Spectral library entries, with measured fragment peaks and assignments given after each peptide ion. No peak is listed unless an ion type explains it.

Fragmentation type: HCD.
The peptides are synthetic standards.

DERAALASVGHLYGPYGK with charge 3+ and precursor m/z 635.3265
- 110.071(87%) "Imm-H"
- 129.102(51%) "y1-H2O"
- 130.086(20%) "y1-NH3"
- 136.076(9%) "Imm-Y"
- 147.113(29%) "y1"
- 155.081(6%) "internal GP"
- 167.093(16%) "internal GH-CO"
- 186.123(18%) "y2-H2O"
- 187.107(9%) "y2-NH3"
- 195.088(14%) "internal GH"
- 204.134(57%) "y2"
- 223.156(6%) "internal HL-CO"
- 251.150(8%) "internal HL"
- 308.171(9%) "internal GHL"
- 318.144(12%) "internal YGP"
- 367.198(13%) "y3"
- 398.699(6%) "b8-H2O^2"
- 464.250(28%) "y4"
- 467.742(27%) "y8^2"
- 496.252(18%) "y9^2"
- 521.271(53%) "y5"
- 543.250(15%) "b5"
- 554.280(98%) "b11^2"
- 596.984(26%) "y17^3"
- 597.321(36%) "y17^3 M+1"
- 610.822(43%) "b12^2"
- 629.327(9%) "precursor-H2O^3"
- 656.334(19%) "b6"
- 684.334(81%) "y6"
- 692.353(19%) "b13^2"
- 699.380(9%) "a7"
- 720.865(57%) "b14^2"
- 727.371(25%) "b7"
- 786.409(10%) "a8"
- 796.392(22%) "b8-H2O"
- 797.416(63%) "y7"
- 814.404(50%) "b8"
- 885.478(21%) "a9"
- 913.472(26%) "b9"
- 934.477(14%) "y8"
- 942.500(12%) "a10"
- 970.494(100%) "b10"
- 991.498(27%) "y9"
- 1107.549(9%) "b11"
Est. probability: 99%

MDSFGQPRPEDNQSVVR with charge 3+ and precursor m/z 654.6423
- 104.053(8%) "Imm-M"
- 120.081(1%) "Imm-F"
- 175.119(2%) "y1"
- 207.113(4%) "internal SF-CO"
- 219.080(13%) "a2"
- 235.108(2%) "internal SF"
- 247.075(35%) "b2"
- 316.096(6%) "b3-H2O"
- 334.106(13%) "b3"
- 407.156(1%) "internal DSFG"
- 420.188(2%) "internal SFGQ"
- 460.208(2%) "b8^2"
- 460.288(2%) "y4"
- 463.165(5%) "b4-H2O"
- 520.185(1%) "b5-H2O"
- 600.309(2%) "y10^2"
- 640.328(3%) "y11-NH3^2"
- 648.246(3%) "b6-H2O"
- 648.638(12%) "precursor-H2O^3"
- 648.836(93%) "y11^2"
- 648.970(17%) "precursor-NH3^3"
- 666.254(5%) "b6"
- 702.388(6%) "y6"
- 703.859(3%) "y12-H2O^2"
- 704.352(3%) "y12-NH3^2"
- 712.865(14%) "y12^2"
- 732.865(5%) "y13-NH3^2"
- 741.376(84%) "y13^2"
- 806.402(1%) "y14-NH3^2"
- 814.911(31%) "y14^2"
- 849.418(2%) "y15-H2O^2"
- 849.918(5%) "y15-NH3^2"
- 858.427(100%) "y15^2"
- 906.936(6%) "y16-H2O^2"
- 907.434(9%) "y16-NH3^2"
- 915.940(68%) "y16^2"
- 1043.507(3%) "y9"
Est. probability: 99%

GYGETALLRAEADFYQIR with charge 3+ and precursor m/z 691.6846
- 120.081(2%) "Imm-F"
- 136.076(16%) "Imm-Y"
- 159.077(1%) "internal GE-CO"
- 175.119(3%) "y1"
- 187.071(6%) "internal GE"
- 193.097(55%) "a2"
- 221.092(14%) "b2"
- 278.113(9%) "b3"
- 288.118(2%) "internal GET"
- 288.203(1%) "y2"
- 379.163(4%) "a4"
- 407.154(3%) "b4"
- 416.261(2%) "y3"
- 508.202(1%) "b5"
- 561.231(1%) "b6-H2O"
- 579.324(3%) "y4"
- 634.823(7%) "y10^2"
- 674.330(2%) "b13^2"
- 685.681(14%) "precursor-H2O^3"
- 726.390(9%) "y5"
- 747.906(16%) "y12^2"
- 783.424(24%) "y13^2"
- 824.936(1%) "y14-H2O^2"
- 833.949(48%) "y14^2"
- 841.420(3%) "y6"
- 889.468(2%) "y15-H2O^2"
- 898.472(13%) "y15^2"
- 912.457(5%) "y7"
- 917.976(12%) "y16-H2O^2"
- 926.981(100%) "y16^2"
- 1112.537(2%) "y9"
Est. probability: 99%

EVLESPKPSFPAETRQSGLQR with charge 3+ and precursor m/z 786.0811
- 120.081(15%) "Imm-F"
- 157.097(21%) "internal SP-CO"
- 167.082(14%) "internal SP-H2O"
- 169.097(5%) "internal PA"
- 175.119(42%) "y1"
- 185.092(25%) "internal SP"
- 199.071(7%) "internal ES-H2O"
- 201.123(100%) "a2"
- 211.107(19%) "b2-H2O"
- 213.160(5%) "internal VL"
- 215.139(10%) "internal LE-CO"
- 217.082(6%) "internal ES"
- 226.155(78%) "internal PK"
- 229.118(65%) "b2"
- 243.134(31%) "internal LE"
- 286.152(6%) "y2-NH3"
- 295.176(8%) "internal SPK-H2O"
- 298.141(6%) "internal PAE"
- 312.156(6%) "internal LES-H2O"
- 313.188(14%) "internal SPK"
- 314.149(16%) "internal PSF-H2O"
- 324.193(16%) "b3-H2O"
- 330.166(10%) "internal LES"
- 332.160(9%) "internal PSF"
- 342.202(11%) "b3"
- 473.267(31%) "y8^2"
- 560.322(10%) "y5"
- 613.317(10%) "y11-NH3^2"
- 621.832(23%) "y11^2"
- 671.352(5%) "y6-NH3"
- 686.852(5%) "y12-NH3^2"
- 688.375(11%) "y6"
- 695.373(11%) "y12^2"
- 738.882(14%) "y13^2"
- 778.402(13%) "y14-H2O^2"
- 778.900(21%) "y14-NH3^2"
- 842.950(7%) "y15-NH3^2"
- 851.455(19%) "y15^2"
- 891.473(7%) "y16-NH3^2"
- 899.983(62%) "y16^2"
- 928.500(12%) "y8-NH3"
- 934.995(5%) "y17-NH3^2"
- 943.498(35%) "y17^2"
- 945.527(7%) "y8"
- 999.016(6%) "y18-H2O^2"
- 999.516(9%) "y18-NH3^2"
- 1008.018(16%) "y18^2"
- 1057.535(7%) "y9-NH3"
- 1064.565(13%) "y19^2"
- 1128.578(6%) "y10-NH3"
- 1225.627(33%) "y11-NH3"
- 1242.647(6%) "y11"
- 1372.701(8%) "y12-NH3"
- 1556.795(20%) "y14-NH3"
Est. probability: 99%

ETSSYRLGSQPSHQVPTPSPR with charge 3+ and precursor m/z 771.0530
- 110.071(24%) "Imm-H"
- 136.076(2%) "Imm-Y"
- 175.119(3%) "y1"
- 185.092(5%) "internal PS"
- 203.103(4%) "a2"
- 213.087(3%) "b2-H2O"
- 231.097(2%) "b2"
- 255.145(9%) "y2-NH3"
- 266.126(6%) "internal HQ"
- 272.171(4%) "y2"
- 365.192(3%) "internal HQV"
- 439.230(3%) "y4-NH3"
- 450.210(7%) "internal QPSH"
- 456.257(8%) "y4"
- 509.779(5%) "y9^2"
- 549.281(3%) "internal PSHQV"
- 557.308(4%) "y5"
- 601.816(5%) "y11^2"
- 636.347(9%) "y6-H2O"
- 637.332(4%) "y6-NH3"
- 654.357(100%) "y6"
- 706.833(12%) "b13-H2O^2"
- 715.840(13%) "b13^2"
- 753.428(31%) "y7"
- 765.053(8%) "precursor-H2O^3"
- 779.866(36%) "b14^2"
- 820.403(3%) "b15-H2O^2"
- 829.403(12%) "b15^2"
- 864.460(6%) "y8-NH3"
- 881.484(26%) "y8"
- 963.451(3%) "b9-H2O"
- 981.462(6%) "b9"
- 1018.542(8%) "y9"
- 1041.029(8%) "y19^2"
- 1081.531(10%) "a10"
- 1091.521(7%) "b10-H2O"
- 1105.580(4%) "y10"
- 1109.523(27%) "b10"
- 1202.627(6%) "y11"
- 1265.613(8%) "a12"
- 1275.597(9%) "b12-H2O"
- 1293.608(18%) "b12"
- 1430.679(4%) "b13"
Est. probability: 99%

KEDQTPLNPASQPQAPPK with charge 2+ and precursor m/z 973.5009
- 129.102(4%) "y1-H2O"
- 240.134(5%) "b2-H2O"
- 244.164(9%) "y2"
- 297.155(4%) "internal PQA"
- 323.206(4%) "y3-H2O"
- 325.187(5%) "internal PLN"
- 341.218(100%) "y3"
- 373.171(9%) "b3"
- 384.188(4%) "internal PASQ"
- 412.250(12%) "y4"
- 574.277(4%) "a5"
- 584.261(13%) "b5-H2O"
- 585.249(5%) "b5-NH3"
- 602.276(24%) "b5"
- 637.364(32%) "y6"
- 765.417(5%) "y7"
- 784.415(4%) "a7"
- 812.412(13%) "b7"
- 908.449(4%) "b8-H2O"
- 909.436(15%) "b8-NH3"
- 923.492(3%) "y9"
- 926.453(23%) "b8"
- 964.499(25%) "precursor-H2O^2"
- 964.981(21%) "precursor-NH3^2"
- 1020.546(62%) "y10"
- 1134.597(13%) "y11"
- 1181.567(6%) "b11"
- 1247.676(4%) "y12"
- 1292.621(3%) "b12-NH3"
- 1309.632(25%) "b12"
- 1344.728(65%) "y13"
- 1445.770(12%) "y14"
- 1534.733(5%) "b14"
- 1573.816(6%) "y15"
- 1605.782(38%) "b15"
Est. probability: 99%